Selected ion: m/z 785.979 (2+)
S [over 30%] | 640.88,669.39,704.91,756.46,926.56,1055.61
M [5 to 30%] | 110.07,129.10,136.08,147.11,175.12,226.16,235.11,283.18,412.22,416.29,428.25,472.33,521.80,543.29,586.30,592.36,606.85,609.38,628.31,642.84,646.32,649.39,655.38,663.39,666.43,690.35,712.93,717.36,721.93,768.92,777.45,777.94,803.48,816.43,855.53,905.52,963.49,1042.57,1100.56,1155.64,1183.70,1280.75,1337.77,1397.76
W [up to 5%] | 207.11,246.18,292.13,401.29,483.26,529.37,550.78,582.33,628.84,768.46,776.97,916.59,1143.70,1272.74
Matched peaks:
m/z 147.11: y1 +K
m/z 246.18: y2 +V
m/z 416.29: y4 +GI
m/z 529.37: y5 +I
m/z 666.43: y6 +H
m/z 803.48: y7 +H
m/z 916.59: y8 +I
m/z 1143.70: y10 +NL
m/z 1272.74: y11 +E
m/z 721.93: y13(2+) +GI
m/z 428.25: b4
m/z 655.38: b6 +NL
m/z 768.46: b7 +I
m/z 905.52: b8 +H
m/z 1042.57: b9 +H
m/z 521.80: b9(2+)
m/z 606.85: b11(2+) +IG
m/z 663.39: b12(2+) +I
m/z 712.93: b13(2+) +V
m/z 129.10: y1-18
m/z 649.39: y6-17
m/z 776.97: p-18(2+)
m/z 110.07: Imm-H
Possible peptides:
1. KGIENLIHHIGIVK | 99%
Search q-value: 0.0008; Measured neutral mass: 1569.943 Da; Cleavage: one end was not made by the enzyme

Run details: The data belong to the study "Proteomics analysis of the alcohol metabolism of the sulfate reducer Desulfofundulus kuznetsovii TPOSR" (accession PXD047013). The sample was sourced from Desulfofundulus sp. TPOSR. The sample: strain: TPOSR (DSM 110707); genome: GCF_011393055.1; material: cells; treatment: lactate (20 mM) as electron donor; time: mid-exponential phase. Digestion was done with trypsin. These are HCD spectra acquired on Orbitrap Exploris 480.